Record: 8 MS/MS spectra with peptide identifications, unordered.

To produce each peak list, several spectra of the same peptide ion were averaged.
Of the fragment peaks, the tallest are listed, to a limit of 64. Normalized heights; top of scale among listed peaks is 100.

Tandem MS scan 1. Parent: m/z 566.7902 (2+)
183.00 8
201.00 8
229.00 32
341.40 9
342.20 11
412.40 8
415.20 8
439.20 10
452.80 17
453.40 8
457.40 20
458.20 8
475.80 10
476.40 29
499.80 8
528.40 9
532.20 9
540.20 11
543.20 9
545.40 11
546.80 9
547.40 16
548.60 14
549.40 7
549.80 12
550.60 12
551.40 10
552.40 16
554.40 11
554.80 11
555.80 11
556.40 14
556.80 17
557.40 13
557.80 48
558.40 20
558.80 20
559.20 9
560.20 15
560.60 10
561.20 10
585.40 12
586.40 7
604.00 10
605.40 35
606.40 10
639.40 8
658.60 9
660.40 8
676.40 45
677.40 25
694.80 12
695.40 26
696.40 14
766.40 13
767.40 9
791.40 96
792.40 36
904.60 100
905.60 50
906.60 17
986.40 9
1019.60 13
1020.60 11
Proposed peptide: IDIDAEETVK
ID confidence: very high, 99%
Competing matches: -
Calculated mass: 1131.5659 Da
Marked peaks:
183.00 8 ?
201.00 8 ?
229.00 32 ?
341.40 9 ?
342.20 11 b3
412.40 8 ?
415.20 8 ?
439.20 10 ?
452.80 17 y8²⁺
453.40 8 ?
457.40 20 b4
458.20 8 b4 isotope
475.80 10 ?
476.40 29 y4
499.80 8 ?
528.40 9 b5
532.20 9 ?
540.20 11 ?
543.20 9 ?
545.40 11 ?
546.80 9 ?
547.40 16 ?
548.60 14 ?
549.40 7 ?
549.80 12 ?
550.60 12 ?
551.40 10 ?
552.40 16 ?
554.40 11 ?
554.80 11 ?
555.80 11 ?
556.40 14 ?
556.80 17 ?
557.40 13 ?
557.80 48 parent-H2O²⁺
558.40 20 ?
558.80 20 ?
559.20 9 ?
560.20 15 ?
560.60 10 ?
561.20 10 ?
585.40 12 ?
586.40 7 ?
604.00 10 ?
605.40 35 y5
606.40 10 y5 isotope
639.40 8 b6-H2O
658.60 9 ?
660.40 8 ?
676.40 45 y6
677.40 25 y6 isotope
694.80 12 ?
695.40 26 ?
696.40 14 ?
766.40 13 ?
767.40 9 ?
791.40 96 y7
792.40 36 y7 isotope
904.60 100 y8
905.60 50 y8 isotope
906.60 17 ?
986.40 9 ?
1019.60 13 y9
1020.60 11 y9 isotope

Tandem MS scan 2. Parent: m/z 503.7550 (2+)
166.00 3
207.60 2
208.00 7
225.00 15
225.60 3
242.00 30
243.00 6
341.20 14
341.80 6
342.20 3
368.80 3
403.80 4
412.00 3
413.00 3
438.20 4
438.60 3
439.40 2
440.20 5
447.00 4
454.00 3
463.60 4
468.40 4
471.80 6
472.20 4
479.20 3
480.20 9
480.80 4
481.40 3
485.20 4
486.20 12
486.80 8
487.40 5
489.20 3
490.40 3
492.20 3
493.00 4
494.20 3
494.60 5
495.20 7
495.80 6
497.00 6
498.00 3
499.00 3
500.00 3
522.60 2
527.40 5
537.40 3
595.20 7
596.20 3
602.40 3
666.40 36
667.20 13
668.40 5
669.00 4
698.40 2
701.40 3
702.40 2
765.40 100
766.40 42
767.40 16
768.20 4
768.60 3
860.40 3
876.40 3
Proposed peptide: IQVADWM[Oxidation]K
ID confidence: very high, 99%
Competing matches: -
Calculated mass: 1005.4954 Da
Marked peaks:
166.00 3 ?
207.60 2 ?
208.00 7 ?
225.00 15 b2-NH3
225.60 3 ?
242.00 30 b2
243.00 6 ?
341.20 14 b3
341.80 6 ?
342.20 3 ?
368.80 3 ?
403.80 4 ?
412.00 3 ?
413.00 3 ?
438.20 4 ?
438.60 3 ?
439.40 2 ?
440.20 5 ?
447.00 4 ?
454.00 3 ?
463.60 4 ?
468.40 4 ?
471.80 6 ?
472.20 4 ?
479.20 3 ?
480.20 9 y3
480.80 4 ?
481.40 3 ?
485.20 4 ?
486.20 12 ?
486.80 8 ?
487.40 5 ?
489.20 3 ?
490.40 3 ?
492.20 3 ?
493.00 4 ?
494.20 3 ?
494.60 5 ?
495.20 7 ?
495.80 6 ?
497.00 6 ?
498.00 3 ?
499.00 3 ?
500.00 3 ?
522.60 2 ?
527.40 5 b5
537.40 3 ?
595.20 7 y4
596.20 3 y4 isotope
602.40 3 ?
666.40 36 y5
667.20 13 ?
668.40 5 ?
669.00 4 ?
698.40 2 ?
701.40 3 ?
702.40 2 ?
765.40 100 y6
766.40 42 y6 isotope
767.40 16 ?
768.20 4 ?
768.60 3 ?
860.40 3 b7
876.40 3 y7-NH3

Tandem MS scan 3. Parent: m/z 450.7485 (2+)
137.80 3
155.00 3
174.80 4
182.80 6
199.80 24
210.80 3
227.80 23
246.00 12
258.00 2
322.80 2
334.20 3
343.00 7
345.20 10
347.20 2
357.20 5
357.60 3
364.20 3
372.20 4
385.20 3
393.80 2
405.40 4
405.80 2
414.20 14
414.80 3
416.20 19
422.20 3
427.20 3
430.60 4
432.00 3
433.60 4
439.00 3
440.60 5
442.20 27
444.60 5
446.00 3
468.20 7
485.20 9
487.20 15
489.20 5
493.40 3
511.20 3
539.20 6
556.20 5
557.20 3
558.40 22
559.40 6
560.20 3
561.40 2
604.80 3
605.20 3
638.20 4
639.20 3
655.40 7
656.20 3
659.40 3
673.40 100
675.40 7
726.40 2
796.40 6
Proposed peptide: NLDAAAVAR
ID confidence: very high, 99%
Competing matches: -
Calculated mass: 899.4825 Da
Marked peaks:
137.80 3 ?
155.00 3 ?
174.80 4 ?
182.80 6 ?
199.80 24 ?
210.80 3 ?
227.80 23 b2
246.00 12 y2
258.00 2 ?
322.80 2 ?
334.20 3 ?
343.00 7 b3
345.20 10 y3
347.20 2 ?
357.20 5 ?
357.60 3 ?
364.20 3 ?
372.20 4 ?
385.20 3 ?
393.80 2 ?
405.40 4 ?
405.80 2 ?
414.20 14 b4
414.80 3 ?
416.20 19 y4
422.20 3 ?
427.20 3 ?
430.60 4 ?
432.00 3 ?
433.60 4 ?
439.00 3 ?
440.60 5 ?
442.20 27 ?
444.60 5 ?
446.00 3 ?
468.20 7 b5-NH3
485.20 9 b5
487.20 15 y5
489.20 5 ?
493.40 3 ?
511.20 3 ?
539.20 6 b6-NH3
556.20 5 b6
557.20 3 ?
558.40 22 y6
559.40 6 y6 isotope
560.20 3 ?
561.40 2 ?
604.80 3 ?
605.20 3 ?
638.20 4 b7-NH3
639.20 3 ?
655.40 7 ?
656.20 3 ?
659.40 3 ?
673.40 100 y7
675.40 7 ?
726.40 2 b8
796.40 6 ?

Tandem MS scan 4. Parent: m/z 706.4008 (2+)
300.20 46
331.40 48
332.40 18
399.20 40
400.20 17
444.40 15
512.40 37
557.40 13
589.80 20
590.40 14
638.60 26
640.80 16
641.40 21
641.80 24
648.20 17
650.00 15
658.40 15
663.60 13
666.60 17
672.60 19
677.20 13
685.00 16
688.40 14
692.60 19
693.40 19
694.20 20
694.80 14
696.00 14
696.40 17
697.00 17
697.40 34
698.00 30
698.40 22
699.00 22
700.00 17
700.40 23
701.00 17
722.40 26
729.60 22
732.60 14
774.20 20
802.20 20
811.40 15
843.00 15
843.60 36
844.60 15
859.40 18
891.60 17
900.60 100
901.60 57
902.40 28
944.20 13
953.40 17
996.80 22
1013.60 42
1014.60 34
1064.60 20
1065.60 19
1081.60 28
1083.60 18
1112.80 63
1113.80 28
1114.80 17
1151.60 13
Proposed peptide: IWVLGNGDLLSPK
ID confidence: very high, 99%
Competing matches: -
Calculated mass: 1410.7871 Da | Source protein: Very-long-chain 3-oxoacyl-CoA reductase-A (hsd17b12a, Q6P3L6) | Organism: Danio rerio
Marked peaks:
300.20 46 b2
331.40 48 y3
332.40 18 ?
399.20 40 b3
400.20 17 ?
444.40 15 y4
512.40 37 b4
557.40 13 y5
589.80 20 ?
590.40 14 ?
638.60 26 ?
640.80 16 ?
641.40 21 ?
641.80 24 ?
648.20 17 ?
650.00 15 y12²⁺
658.40 15 ?
663.60 13 ?
666.60 17 ?
672.60 19 y6
677.20 13 ?
685.00 16 ?
688.40 14 ?
692.60 19 ?
693.40 19 ?
694.20 20 ?
694.80 14 ?
696.00 14 ?
696.40 17 ?
697.00 17 ?
697.40 34 parent-H2O²⁺
698.00 30 ?
698.40 22 ?
699.00 22 ?
700.00 17 ?
700.40 23 ?
701.00 17 ?
722.40 26 b7-H2O
729.60 22 y7
732.60 14 ?
774.20 20 ?
802.20 20 ?
811.40 15 ?
843.00 15 ?
843.60 36 y8
844.60 15 y8 isotope
859.40 18 ?
891.60 17 ?
900.60 100 y9
901.60 57 y9 isotope
902.40 28 ?
944.20 13 ?
953.40 17 ?
996.80 22 ?
1013.60 42 y10
1014.60 34 y10 isotope
1064.60 20 b10-NH3
1065.60 19 ?
1081.60 28 b10
1083.60 18 ?
1112.80 63 y11
1113.80 28 y11 isotope
1114.80 17 ?
1151.60 13 b11-NH3

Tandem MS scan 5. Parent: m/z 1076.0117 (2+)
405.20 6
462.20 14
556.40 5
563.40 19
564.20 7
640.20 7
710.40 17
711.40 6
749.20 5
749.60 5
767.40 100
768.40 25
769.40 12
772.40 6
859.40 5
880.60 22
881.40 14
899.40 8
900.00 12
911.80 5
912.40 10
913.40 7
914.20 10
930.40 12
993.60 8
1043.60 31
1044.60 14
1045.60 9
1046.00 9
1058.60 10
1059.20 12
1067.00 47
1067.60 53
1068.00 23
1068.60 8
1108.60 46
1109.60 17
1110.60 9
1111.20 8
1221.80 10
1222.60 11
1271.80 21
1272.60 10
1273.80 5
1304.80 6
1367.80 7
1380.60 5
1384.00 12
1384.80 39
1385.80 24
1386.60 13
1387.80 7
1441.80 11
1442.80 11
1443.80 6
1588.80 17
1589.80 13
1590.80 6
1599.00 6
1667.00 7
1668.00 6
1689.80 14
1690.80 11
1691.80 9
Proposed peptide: E[Glu->pyro-Glu]ELMATDSAIDILGFTGEEK
ID confidence: very high, 99%
Competing matches: -
Calculated mass: 2150.0089 Da
Marked peaks:
405.20 6 y3
462.20 14 y4
556.40 5 b5
563.40 19 y5
564.20 7 ?
640.20 7 ?
710.40 17 y6
711.40 6 y6 isotope
749.20 5 ?
749.60 5 y7-H2O
767.40 100 y7
768.40 25 y7 isotope
769.40 12 ?
772.40 6 b7
859.40 5 b8
880.60 22 y8
881.40 14 y8 isotope
899.40 8 y17²⁺
900.00 12 ?
911.80 5 ?
912.40 10 b9-H2O
913.40 7 b9-H2O isotope
914.20 10 ?
930.40 12 b9
993.60 8 y9
1043.60 31 b10
1044.60 14 b10 isotope
1045.60 9 ?
1046.00 9 ?
1058.60 10 ?
1059.20 12 ?
1067.00 47 parent-H2O²⁺
1067.60 53 ?
1068.00 23 ?
1068.60 8 ?
1108.60 46 y10
1109.60 17 y10 isotope
1110.60 9 ?
1111.20 8 ?
1221.80 10 y11
1222.60 11 ?
1271.80 21 b12
1272.60 10 ?
1273.80 5 ?
1304.80 6 ?
1367.80 7 ?
1380.60 5 ?
1384.00 12 ?
1384.80 39 b13
1385.80 24 b13 isotope
1386.60 13 ?
1387.80 7 ?
1441.80 11 b14
1442.80 11 b14 isotope
1443.80 6 ?
1588.80 17 b15
1589.80 13 b15 isotope
1590.80 6 ?
1599.00 6 ?
1667.00 7 y16
1668.00 6 y16 isotope
1689.80 14 b16
1690.80 11 b16 isotope
1691.80 9 ?

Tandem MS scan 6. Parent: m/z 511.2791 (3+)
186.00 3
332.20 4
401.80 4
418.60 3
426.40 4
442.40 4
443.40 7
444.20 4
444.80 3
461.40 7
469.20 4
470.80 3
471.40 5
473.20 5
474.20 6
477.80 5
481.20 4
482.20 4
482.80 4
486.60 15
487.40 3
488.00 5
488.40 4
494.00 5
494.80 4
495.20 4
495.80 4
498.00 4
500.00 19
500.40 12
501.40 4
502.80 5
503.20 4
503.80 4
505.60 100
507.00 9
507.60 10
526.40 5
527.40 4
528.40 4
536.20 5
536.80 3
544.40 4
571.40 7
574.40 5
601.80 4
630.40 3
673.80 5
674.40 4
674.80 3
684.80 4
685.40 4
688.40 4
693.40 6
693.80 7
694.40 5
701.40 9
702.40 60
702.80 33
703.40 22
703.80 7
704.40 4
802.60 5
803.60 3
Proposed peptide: KGSGLTWNNLEGKK
ID confidence: very high, 99%
Competing matches: -
Calculated mass: 1530.8154 Da
Marked peaks:
186.00 3 ?
332.20 4 ?
401.80 4 ?
418.60 3 ?
426.40 4 ?
442.40 4 ?
443.40 7 ?
444.20 4 ?
444.80 3 ?
461.40 7 y4
469.20 4 ?
470.80 3 ?
471.40 5 ?
473.20 5 ?
474.20 6 ?
477.80 5 ?
481.20 4 ?
482.20 4 ?
482.80 4 ?
486.60 15 ?
487.40 3 ?
488.00 5 ?
488.40 4 ?
494.00 5 ?
494.80 4 ?
495.20 4 ?
495.80 4 ?
498.00 4 ?
500.00 19 ?
500.40 12 ?
501.40 4 ?
502.80 5 ?
503.20 4 ?
503.80 4 ?
505.60 100 parent-H2O³⁺
507.00 9 ?
507.60 10 ?
526.40 5 ?
527.40 4 ?
528.40 4 ?
536.20 5 ?
536.80 3 ?
544.40 4 b6
571.40 7 ?
574.40 5 y5
601.80 4 ?
630.40 3 ?
673.80 5 ?
674.40 4 ?
674.80 3 ?
684.80 4 ?
685.40 4 ?
688.40 4 ?
693.40 6 ?
693.80 7 ?
694.40 5 ?
701.40 9 ?
702.40 60 y13²⁺
702.80 33 ?
703.40 22 ?
703.80 7 ?
704.40 4 ?
802.60 5 y7
803.60 3 y7 isotope

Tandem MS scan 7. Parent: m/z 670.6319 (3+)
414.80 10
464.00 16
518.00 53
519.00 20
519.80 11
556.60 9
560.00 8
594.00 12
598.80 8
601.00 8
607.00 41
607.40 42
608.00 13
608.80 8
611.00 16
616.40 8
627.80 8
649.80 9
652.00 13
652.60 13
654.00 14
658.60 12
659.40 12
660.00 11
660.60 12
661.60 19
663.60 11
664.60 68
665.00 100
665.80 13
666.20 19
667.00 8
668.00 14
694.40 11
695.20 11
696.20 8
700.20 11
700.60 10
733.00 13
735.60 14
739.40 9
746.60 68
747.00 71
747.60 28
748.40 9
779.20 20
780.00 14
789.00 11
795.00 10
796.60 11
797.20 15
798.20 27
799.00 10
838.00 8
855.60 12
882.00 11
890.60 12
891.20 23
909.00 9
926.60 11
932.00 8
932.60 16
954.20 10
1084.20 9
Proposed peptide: DNANPVWSAEFNFPNC[Carbamidomethyl]K
ID confidence: very high, 99%
Competing matches: -
Calculated mass: 2008.8738 Da
Marked peaks:
414.80 10 ?
464.00 16 ?
518.00 53 y4
519.00 20 y4 isotope
519.80 11 ?
556.60 9 ?
560.00 8 ?
594.00 12 ?
598.80 8 ?
601.00 8 ?
607.00 41 ?
607.40 42 y10²⁺
608.00 13 ?
608.80 8 ?
611.00 16 b6
616.40 8 ?
627.80 8 ?
649.80 9 ?
652.00 13 ?
652.60 13 ?
654.00 14 ?
658.60 12 ?
659.40 12 ?
660.00 11 ?
660.60 12 ?
661.60 19 ?
663.60 11 ?
664.60 68 parent-H2O³⁺
665.00 100 ?
665.80 13 ?
666.20 19 ?
667.00 8 ?
668.00 14 ?
694.40 11 ?
695.20 11 ?
696.20 8 ?
700.20 11 y11²⁺
700.60 10 ?
733.00 13 ?
735.60 14 ?
739.40 9 ?
746.60 68 ?
747.00 71 b13²⁺
747.60 28 ?
748.40 9 ?
779.20 20 y6
780.00 14 ?
789.00 11 ?
795.00 10 ?
796.60 11 ?
797.20 15 b7
798.20 27 y13²⁺
799.00 10 ?
838.00 8 ?
855.60 12 ?
882.00 11 ?
890.60 12 ?
891.20 23 y15²⁺
909.00 9 ?
926.60 11 ?
932.00 8 b16²⁺
932.60 16 ?
954.20 10 ?
1084.20 9 b10

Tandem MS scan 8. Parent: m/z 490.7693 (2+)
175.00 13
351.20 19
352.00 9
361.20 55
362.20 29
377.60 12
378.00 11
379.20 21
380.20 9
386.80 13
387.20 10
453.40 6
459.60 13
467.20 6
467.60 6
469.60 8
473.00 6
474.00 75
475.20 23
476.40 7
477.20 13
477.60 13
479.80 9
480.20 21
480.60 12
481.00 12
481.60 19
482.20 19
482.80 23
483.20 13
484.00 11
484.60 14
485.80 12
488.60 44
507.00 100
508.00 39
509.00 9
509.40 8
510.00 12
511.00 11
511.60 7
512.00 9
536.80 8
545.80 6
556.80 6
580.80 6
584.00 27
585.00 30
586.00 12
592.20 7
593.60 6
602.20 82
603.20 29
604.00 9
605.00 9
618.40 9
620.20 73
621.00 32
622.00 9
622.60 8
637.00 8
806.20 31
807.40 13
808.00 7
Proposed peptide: E[Glu->pyro-Glu]PGLQIWR
ID confidence: high, 95%
Competing matches: -
Calculated mass: 979.5239 Da
Marked peaks:
175.00 13 y1
351.20 19 ?
352.00 9 ?
361.20 55 y2
362.20 29 ?
377.60 12 ?
378.00 11 ?
379.20 21 b4
380.20 9 ?
386.80 13 y6²⁺
387.20 10 ?
453.40 6 ?
459.60 13 ?
467.20 6 ?
467.60 6 ?
469.60 8 ?
473.00 6 ?
474.00 75 y3
475.20 23 ?
476.40 7 ?
477.20 13 ?
477.60 13 ?
479.80 9 ?
480.20 21 ?
480.60 12 ?
481.00 12 ?
481.60 19 parent-H2O²⁺
482.20 19 ?
482.80 23 ?
483.20 13 ?
484.00 11 ?
484.60 14 ?
485.80 12 ?
488.60 44 ?
507.00 100 b5
508.00 39 b5 isotope
509.00 9 ?
509.40 8 ?
510.00 12 ?
511.00 11 ?
511.60 7 ?
512.00 9 ?
536.80 8 ?
545.80 6 ?
556.80 6 ?
580.80 6 ?
584.00 27 ?
585.00 30 ?
586.00 12 ?
592.20 7 a6
593.60 6 ?
602.20 82 y4
603.20 29 ?
604.00 9 ?
605.00 9 ?
618.40 9 ?
620.20 73 b6
621.00 32 ?
622.00 9 ?
622.60 8 ?
637.00 8 ?
806.20 31 b7
807.40 13 ?
808.00 7 ?

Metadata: Sampled organism(s): Danio rerio. Fragmentation | CID. The fragment scans are low resolution (about ±0.5 m/z).